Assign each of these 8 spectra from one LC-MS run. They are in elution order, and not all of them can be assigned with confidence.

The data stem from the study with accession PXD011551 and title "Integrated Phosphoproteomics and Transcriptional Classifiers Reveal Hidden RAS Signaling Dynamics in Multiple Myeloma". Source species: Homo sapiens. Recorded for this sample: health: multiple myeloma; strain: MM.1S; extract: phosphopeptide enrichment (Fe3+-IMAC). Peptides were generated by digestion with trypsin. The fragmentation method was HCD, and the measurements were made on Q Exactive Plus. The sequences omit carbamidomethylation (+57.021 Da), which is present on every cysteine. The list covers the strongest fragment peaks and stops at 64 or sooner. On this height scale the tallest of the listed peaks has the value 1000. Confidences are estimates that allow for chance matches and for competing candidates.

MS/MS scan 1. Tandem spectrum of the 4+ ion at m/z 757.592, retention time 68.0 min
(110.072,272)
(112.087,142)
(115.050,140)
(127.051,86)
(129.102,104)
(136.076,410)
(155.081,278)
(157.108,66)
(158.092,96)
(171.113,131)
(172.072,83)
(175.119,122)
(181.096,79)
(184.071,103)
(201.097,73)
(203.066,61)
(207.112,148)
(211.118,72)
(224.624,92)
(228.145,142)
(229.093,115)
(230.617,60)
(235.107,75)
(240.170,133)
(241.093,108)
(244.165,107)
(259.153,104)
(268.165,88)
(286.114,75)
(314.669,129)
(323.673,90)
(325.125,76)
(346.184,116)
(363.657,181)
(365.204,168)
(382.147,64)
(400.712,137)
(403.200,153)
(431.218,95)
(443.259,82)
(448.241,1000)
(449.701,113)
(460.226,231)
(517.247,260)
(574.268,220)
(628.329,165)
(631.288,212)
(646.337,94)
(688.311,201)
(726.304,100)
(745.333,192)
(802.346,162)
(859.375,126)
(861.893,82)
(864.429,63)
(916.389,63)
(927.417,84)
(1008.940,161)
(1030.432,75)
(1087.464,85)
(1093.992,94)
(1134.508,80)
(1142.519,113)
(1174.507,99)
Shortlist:
#1 RAHT[Phospho]PTPGIYMGRPTHSGGGGGGGGGGGGGGGGR, probability 0.95
#2 RAHTPT[Phospho]PGIYMGRPTHSGGGGGGGGGGGGGGGGR, probability 0.05
The fragments leave the site open.
Chemical formula: C119H188N47O43PS; Explained intensity: 77%; Source protein: Transformer-2 protein homolog alpha (TRA2A, Q13595); Neutral mass: 3026.339 Da
Fragment annotation for the leading candidate: b4-H3PO4 (448.24) | immonium Y (136.08) | int PG (155.08) | immonium H (110.07) | y7 (517.25) | y6 (460.23) | y8 (574.27) | y9 (631.29) | y10 (688.31) | y11 (745.33) | b6-H2O 2+ (363.66) | b3 (365.20) | y12 (802.35) | y25 2+ (1008.94) | y5 (403.20) | b2 (228.15) | immonium R-NH3 (112.09) | int GG (115.05) | b8-H3PO4 2+ (400.71) | int GI (171.11) | y13 (859.38) | y1 (175.12) | y4 (346.18) | int GGGG (229.09) | y28 2+ (1142.52) | b8 2+ (449.70) | b6-H2O (726.30) | y18 (1174.51) | y1-NH3 (158.09) | b6-H3PO4 (646.34) | y27 2+ (1093.99) | b4-H3PO4 2+ (224.62) | b6-H3PO4 2+ (323.67) | int PGI (268.17) | y17 (1087.46) | int GGG (172.07) | y23 2+ (861.89) | y16 (1030.43) | b2-NH3 (211.12) | y1-H2O (157.11) | y14 (916.39) | y6 2+ (230.62)

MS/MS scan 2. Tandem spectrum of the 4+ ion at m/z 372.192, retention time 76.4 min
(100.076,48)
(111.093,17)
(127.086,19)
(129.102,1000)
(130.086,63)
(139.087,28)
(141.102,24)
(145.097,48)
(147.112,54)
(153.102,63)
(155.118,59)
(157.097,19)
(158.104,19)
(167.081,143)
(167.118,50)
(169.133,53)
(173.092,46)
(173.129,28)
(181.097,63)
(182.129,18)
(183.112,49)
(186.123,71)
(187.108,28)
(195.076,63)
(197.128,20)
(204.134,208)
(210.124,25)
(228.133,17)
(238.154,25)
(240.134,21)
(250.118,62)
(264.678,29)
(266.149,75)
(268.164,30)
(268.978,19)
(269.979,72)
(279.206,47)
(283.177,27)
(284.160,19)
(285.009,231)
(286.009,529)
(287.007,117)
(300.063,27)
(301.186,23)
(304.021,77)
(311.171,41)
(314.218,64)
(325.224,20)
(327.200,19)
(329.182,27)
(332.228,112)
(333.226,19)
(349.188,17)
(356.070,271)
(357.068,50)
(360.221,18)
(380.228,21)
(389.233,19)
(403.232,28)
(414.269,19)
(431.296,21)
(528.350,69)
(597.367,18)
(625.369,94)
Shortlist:
#1 LKATVT[Phospho]PS[Phospho]PVKGK, probability 0.85
Chemical formula: C60H110N16O23P2; Explained intensity: 38%; Source protein: Nuclear ubiquitous casein and cyclin-dependent kinase substrate 1 (NUCKS1, Q9H1E3); Neutral mass: 1484.739 Da
Fragment annotation: y1-H2O (129.10) | y2 (204.13) | y3 (332.23) | y2-H2O (186.12) | y5 (528.35) | y3-H2O (314.22) | y1-NH3 (130.09) | y1 (147.11) | y5 2+ (264.68) | y2-NH3 (187.11) | y4 (431.30) | b4 (414.27) | y3-NH3 2+ (158.10) | y6-H3PO4 (597.37)

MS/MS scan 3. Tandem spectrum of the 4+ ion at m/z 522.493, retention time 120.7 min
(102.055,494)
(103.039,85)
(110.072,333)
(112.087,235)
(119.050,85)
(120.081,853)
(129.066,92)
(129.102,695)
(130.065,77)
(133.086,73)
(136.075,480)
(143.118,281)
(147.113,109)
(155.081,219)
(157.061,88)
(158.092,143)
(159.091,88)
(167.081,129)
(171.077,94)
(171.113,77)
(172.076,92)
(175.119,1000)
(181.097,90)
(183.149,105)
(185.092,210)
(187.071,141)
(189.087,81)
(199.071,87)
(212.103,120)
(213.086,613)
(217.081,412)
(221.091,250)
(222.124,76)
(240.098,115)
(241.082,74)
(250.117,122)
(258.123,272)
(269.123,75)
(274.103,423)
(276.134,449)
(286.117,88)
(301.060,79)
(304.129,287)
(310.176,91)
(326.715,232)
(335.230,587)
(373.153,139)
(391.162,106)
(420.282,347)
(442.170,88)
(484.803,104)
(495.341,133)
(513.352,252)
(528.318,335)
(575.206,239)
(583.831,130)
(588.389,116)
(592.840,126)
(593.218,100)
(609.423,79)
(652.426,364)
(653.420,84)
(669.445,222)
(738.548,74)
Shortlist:
#1 SS[Phospho]FSSDPDESEGIPLKRR, probability 0.45
#2 S[Phospho]SFSSDPDESEGIPLKRR, probability 0.35
#3 SSFS[Phospho]SDPDESEGIPLKRR, probability 0.10
#4 SSFSS[Phospho]DPDESEGIPLKRR, probability 0.10
The fragments leave the site open.
Source protein: Isoform Short of Proliferation marker protein Ki-67 (MKI67, P46013-2); Neutral mass: 2085.943 Da
Fragment annotation for the leading candidate: y1 (175.12) | immonium F (120.08) | y5 2+ (335.23) | immonium E (102.06) | int SEG (274.10) | y5-NH3 (652.43) | y7 2+ (420.28) | y9 2+ (528.32) | b3-H3PO4 (304.13) | immonium R-NH3 (112.09) | y5-NH3 2+ (326.72) | y5 (669.45) | y1-NH3 (158.09) | int PLKR (495.34) | y10-H2O 2+ (583.83) | y10 2+ (592.84) | b4-H3PO4 (391.16) | y8 2+ (484.80) | b6-H3PO4 (593.22) | b2-H3PO4 (157.06)

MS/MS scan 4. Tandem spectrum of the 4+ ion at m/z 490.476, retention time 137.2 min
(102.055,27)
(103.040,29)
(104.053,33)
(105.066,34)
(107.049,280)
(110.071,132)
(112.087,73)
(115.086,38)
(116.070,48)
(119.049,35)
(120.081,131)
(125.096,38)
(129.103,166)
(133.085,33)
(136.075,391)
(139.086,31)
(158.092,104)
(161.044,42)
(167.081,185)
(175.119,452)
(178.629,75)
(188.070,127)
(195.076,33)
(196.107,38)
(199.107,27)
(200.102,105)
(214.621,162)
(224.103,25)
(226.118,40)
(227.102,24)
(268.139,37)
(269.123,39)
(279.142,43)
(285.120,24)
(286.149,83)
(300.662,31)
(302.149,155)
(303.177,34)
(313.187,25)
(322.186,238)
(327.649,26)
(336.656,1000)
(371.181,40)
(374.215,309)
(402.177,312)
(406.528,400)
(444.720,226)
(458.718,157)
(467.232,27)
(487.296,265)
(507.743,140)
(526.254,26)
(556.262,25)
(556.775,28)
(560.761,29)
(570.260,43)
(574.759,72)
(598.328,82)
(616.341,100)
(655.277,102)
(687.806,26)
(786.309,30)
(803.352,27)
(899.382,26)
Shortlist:
#1 RRDEDMLYS[Phospho]PELAQR, probability 0.99
Chemical formula: C78H128N25O30PS; Explained intensity: 57%; Source protein: WW domain-binding protein 11 (WBP11, Q9Y2W2); Neutral mass: 1957.875 Da
Fragment annotation: b5 2+ (336.66) | y1 (175.12) | immonium Y (136.08) | b6 2+ (402.18) | y3 (374.22) | y4 (487.30) | b3 2+ (214.62) | b7 2+ (458.72) | int AQ (200.10) | y1-NH3 (158.09) | b5-NH3 (655.28) | y5 (616.34) | y2-NH3 (286.15) | y5-H2O (598.33) | immonium R-NH3 (112.09) | b9-H3PO4 2+ (574.76) | b4 2+ (279.14) | y9-NH3 2+ (570.26) | y2 (303.18) | immonium M (104.05) | immonium E (102.06) | int PE-CO (199.11) | b6 (803.35) | b11-H3PO4 2+ (687.81) | b5-H2O 2+ (327.65) | int LAQ (313.19) | int PE (227.10)

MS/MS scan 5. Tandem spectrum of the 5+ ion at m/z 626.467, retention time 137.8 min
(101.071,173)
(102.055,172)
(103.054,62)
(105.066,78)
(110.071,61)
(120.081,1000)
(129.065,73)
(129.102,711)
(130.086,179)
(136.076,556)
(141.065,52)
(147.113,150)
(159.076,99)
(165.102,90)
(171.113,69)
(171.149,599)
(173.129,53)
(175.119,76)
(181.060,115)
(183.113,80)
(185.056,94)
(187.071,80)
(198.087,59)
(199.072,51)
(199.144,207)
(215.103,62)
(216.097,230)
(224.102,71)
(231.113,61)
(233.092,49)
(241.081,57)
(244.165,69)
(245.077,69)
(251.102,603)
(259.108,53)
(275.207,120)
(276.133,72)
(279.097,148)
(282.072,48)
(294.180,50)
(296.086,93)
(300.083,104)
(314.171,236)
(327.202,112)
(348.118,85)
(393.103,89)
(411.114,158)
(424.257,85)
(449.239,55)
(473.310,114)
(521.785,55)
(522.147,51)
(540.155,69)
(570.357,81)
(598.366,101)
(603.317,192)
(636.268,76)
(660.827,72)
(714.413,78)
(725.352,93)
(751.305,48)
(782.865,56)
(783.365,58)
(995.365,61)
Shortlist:
#1 VVDYSQFQES[Phospho]DDADEDYGRDSGPPTKK, probability 0.40
#2 VVDYS[Phospho]QFQESDDADEDYGRDSGPPTKK, probability 0.35
#3 VVDY[Phospho]SQFQESDDADEDYGRDSGPPTKK, probability 0.10
The fragments leave the site open.
Source protein: Nuclear ubiquitous casein and cyclin-dependent kinase substrate 1 (NUCKS1, Q9H1E3); Neutral mass: 3127.299 Da
Fragment annotation for the leading candidate: immonium F (120.08) | y1-H2O (129.10) | int YS (251.10) | a2 (171.15) | immonium Y (136.08) | b3 (314.17) | int SQ (216.10) | b2 (199.14) | y11 2+ (603.32) | y1-NH3 (130.09) | immonium Q (101.07) | immonium E (102.06) | y1 (147.11) | int DY (279.10) | y2 (275.21) | y4 (473.31) | int PTK (327.20) | int DA-CO (159.08) | y13 2+ (725.35) | int PPTK (424.26) | y5 (570.36) | int DA (187.07) | y7 (714.41) | int QF (276.13) | y12 2+ (660.83) | int DE (245.08) | int VD (215.10) | int SQ-H2O (198.09) | y14 2+ M+1 (783.37) | y14 2+ (782.87) | y10 2+ (521.79) | int YS-H2O (233.09)

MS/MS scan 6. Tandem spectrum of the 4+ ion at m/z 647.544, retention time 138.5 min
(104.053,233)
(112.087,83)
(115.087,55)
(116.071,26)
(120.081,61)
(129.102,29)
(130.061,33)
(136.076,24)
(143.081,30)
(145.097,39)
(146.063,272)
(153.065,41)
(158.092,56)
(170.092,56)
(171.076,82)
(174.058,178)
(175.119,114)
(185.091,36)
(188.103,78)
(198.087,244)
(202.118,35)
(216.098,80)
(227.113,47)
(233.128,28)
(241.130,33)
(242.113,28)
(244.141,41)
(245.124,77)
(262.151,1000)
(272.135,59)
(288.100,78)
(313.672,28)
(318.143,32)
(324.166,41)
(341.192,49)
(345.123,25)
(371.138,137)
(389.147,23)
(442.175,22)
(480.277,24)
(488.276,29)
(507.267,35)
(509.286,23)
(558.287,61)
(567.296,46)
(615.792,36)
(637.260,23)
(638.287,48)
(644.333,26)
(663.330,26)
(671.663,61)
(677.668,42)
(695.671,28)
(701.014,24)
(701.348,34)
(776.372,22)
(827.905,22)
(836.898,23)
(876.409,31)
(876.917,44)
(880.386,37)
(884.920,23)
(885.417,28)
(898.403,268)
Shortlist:
#1 [Acetyl]-MNTAPSRPS[Phospho]PTRRDPYGFGDSR, probability 0.60
#2 [Acetyl]-MNTAPS[Phospho]RPSPTRRDPYGFGDSR, probability 0.15
#3 [Acetyl]-MNTAPSRPSPT[Phospho]RRDPYGFGDSR, probability 0.10
The fragments leave the site open.
Source protein: Nuclear receptor coactivator 5 (NCOA5, Q9HCD5); Neutral mass: 2586.147 Da
Fragment annotation for the leading candidate: y2 (262.15) | a1 (146.06) | y8 (898.40) | int NT-H2O (198.09) | immonium M (104.05) | b1 (174.06) | b3-H2O (371.14) | y1 (175.12) | immonium R-NH3 (112.09) | int NT (216.10) | b2 (288.10) | int NT-CO (188.10) | y2-NH3 (245.12) | immonium F (120.08) | int RD (272.14) | y1-NH3 (158.09) | int PSR (341.19) | y6 (638.29) | y2-H2O (244.14) | int PS (185.09) | int PYG (318.14) | immonium Y (136.08) | b3 (389.15) | int PYGFGD (637.26) | b4-H2O (442.18)

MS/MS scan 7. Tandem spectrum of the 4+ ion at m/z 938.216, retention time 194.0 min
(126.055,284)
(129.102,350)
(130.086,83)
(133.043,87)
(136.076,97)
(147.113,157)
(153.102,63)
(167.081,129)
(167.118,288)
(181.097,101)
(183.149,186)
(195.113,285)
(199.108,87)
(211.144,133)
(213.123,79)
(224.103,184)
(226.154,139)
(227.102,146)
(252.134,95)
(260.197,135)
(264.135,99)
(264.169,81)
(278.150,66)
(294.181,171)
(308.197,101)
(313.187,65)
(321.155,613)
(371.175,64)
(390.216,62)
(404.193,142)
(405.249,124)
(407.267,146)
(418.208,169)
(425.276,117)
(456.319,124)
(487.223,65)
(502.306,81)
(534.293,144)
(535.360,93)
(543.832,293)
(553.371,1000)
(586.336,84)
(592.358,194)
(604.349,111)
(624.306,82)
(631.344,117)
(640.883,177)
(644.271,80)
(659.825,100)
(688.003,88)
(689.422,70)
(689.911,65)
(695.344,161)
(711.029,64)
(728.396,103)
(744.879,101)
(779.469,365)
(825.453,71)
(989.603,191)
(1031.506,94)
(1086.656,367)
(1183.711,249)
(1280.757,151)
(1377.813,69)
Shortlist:
#1 KPSKYPLCSADAAVSTT[Phospho]PPGS[Phospho]PPPPPPLPEPPVLK, probability 0.50
#2 KPSKYPLCSADAAVS[Phospho]TT[Phospho]PPGSPPPPPPLPEPPVLK, probability 0.10
#3 KPSKYPLCSADAAVST[Phospho]T[Phospho]PPGSPPPPPPLPEPPVLK, probability 0.10
#4 KPSKYPLCSADAAVST[Phospho]TPPGS[Phospho]PPPPPPLPEPPVLK, probability 0.10
The fragments leave the site open.
Source protein: Death-inducer obliterator 1 (DIDO1, Q9BTC0); Neutral mass: 3748.835 Da
Fragment annotation for the leading candidate: y5 (553.37) | y10 (1086.66) | y7 (779.47) | y1-H2O (129.10) | y10 2+ (543.83) | int PP-CO (167.12) | int PP (195.11) | y11 (1183.71) | y11 2+ (592.36) | y9 (989.60) | int PL-CO (183.15) | y12 2+ (640.88) | int PPV (294.18) | b13 2+ (695.34) | y1 (147.11) | y12 (1280.76) | int PE (227.10) | int PPVL (407.27) | int PPLPE (534.29) | b2 (226.15) | y2 (260.20) | int PL (211.14) | int PPPL (405.25) | y4 (456.32) | int PPPLPE (631.34) | b5 (604.35) | int PPL (308.20) | b14 2+ (744.88) | b12 2+ (659.83) | immonium Y (136.08) | int PPG (252.13) | immonium C(cam) (133.04) | int PE-CO (199.11) | b5-H2O (586.34) | y1-NH3 (130.09) | b11 2+ (624.31) | int KYPL (502.31) | int PLCSAD (644.27) | y13 (1377.81) | b3 (313.19) | int PLC (371.18)

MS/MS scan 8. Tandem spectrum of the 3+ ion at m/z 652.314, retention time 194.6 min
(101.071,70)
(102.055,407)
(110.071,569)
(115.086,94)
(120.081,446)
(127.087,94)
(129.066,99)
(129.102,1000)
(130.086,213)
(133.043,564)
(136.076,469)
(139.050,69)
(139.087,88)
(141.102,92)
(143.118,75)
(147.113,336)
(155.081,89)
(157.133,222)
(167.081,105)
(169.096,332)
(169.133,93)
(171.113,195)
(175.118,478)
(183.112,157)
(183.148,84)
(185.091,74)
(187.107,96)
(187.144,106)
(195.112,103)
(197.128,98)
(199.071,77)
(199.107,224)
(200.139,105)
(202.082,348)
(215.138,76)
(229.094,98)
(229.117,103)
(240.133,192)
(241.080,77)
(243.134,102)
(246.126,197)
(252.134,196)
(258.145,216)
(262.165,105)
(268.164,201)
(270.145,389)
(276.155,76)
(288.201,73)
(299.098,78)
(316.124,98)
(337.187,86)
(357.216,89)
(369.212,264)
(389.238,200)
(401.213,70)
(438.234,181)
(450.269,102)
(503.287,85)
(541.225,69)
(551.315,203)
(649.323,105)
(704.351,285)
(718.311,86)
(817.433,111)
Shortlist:
#1 TPAVS[Phospho]ISCLELSNNLEK, probability 0.65
#2 TPAVSIS[Phospho]CLELSNNLEK, probability 0.35
The fragments leave the site open.
Source protein: Proton-coupled zinc antiporter SLC30A1 (SLC30A1, Q9Y6M5); Neutral mass: 1953.920 Da
Fragment annotation for the leading candidate: y1-H2O (129.10) | immonium C(cam) (133.04) | immonium E (102.06) | b3 (270.15) | y1 (147.11) | y6 (704.35) | b4 (369.21) | b2 (199.11) | y2-H2O (258.15) | y1-NH3 (130.09) | b6-H3PO4 (551.32) | int PAV (268.16) | y3 (389.24) | b3-H2O (252.13) | a2 (171.11) | b5-H3PO4 (438.23) | y7 (817.43) | int SNN (316.12) | b7-H2O (718.31) | y4 (503.29) | y2 (276.16)